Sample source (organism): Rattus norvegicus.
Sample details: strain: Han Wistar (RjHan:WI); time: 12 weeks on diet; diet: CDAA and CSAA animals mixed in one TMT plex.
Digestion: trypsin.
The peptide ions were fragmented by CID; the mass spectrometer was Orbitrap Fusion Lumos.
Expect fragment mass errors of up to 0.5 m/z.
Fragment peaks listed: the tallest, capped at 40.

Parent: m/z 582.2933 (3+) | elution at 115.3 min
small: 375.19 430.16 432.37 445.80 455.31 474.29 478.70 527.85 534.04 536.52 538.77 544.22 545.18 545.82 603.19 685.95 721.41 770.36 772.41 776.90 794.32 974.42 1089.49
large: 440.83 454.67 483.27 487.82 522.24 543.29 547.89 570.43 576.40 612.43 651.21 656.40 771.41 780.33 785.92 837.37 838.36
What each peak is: y3 375.19, b2 430.16, b6-H2O++ 445.80, b6++ 454.67, b7-H2O++ 474.29, y8-H2O++ 478.70, b7++ 483.27, y8++ 487.82, y4 522.24, b8-H2O++ 538.77, b3 543.29, b3 M+1 544.22, y9++ 545.18, b8++ 547.89, p-H2O+++ 576.40, b9++ 612.43, y5 651.21, b4 656.40, b10++ 685.95, b11++ 721.41, b5 771.41, b5 M+1 772.41, b12-H2O++ 776.90, y6 780.33, b12++ 785.92, y7 837.37, y7 M+1 838.36, y8 974.42, y9 1089.49
Putative peptide: [+229.1629]-EALIDHGEEFAER (prob. 0.99)
Mods: a TMT 6/10/11-plex tag on the N-terminus
Elemental formula: C73[13C]4H118N19[15N]O26
Monoisotopic mass: 1743.8631 Da
Bonds covered: 11 of 12
Measured neutral mass: 1743.858 Da
Order taken from the database: E1-A2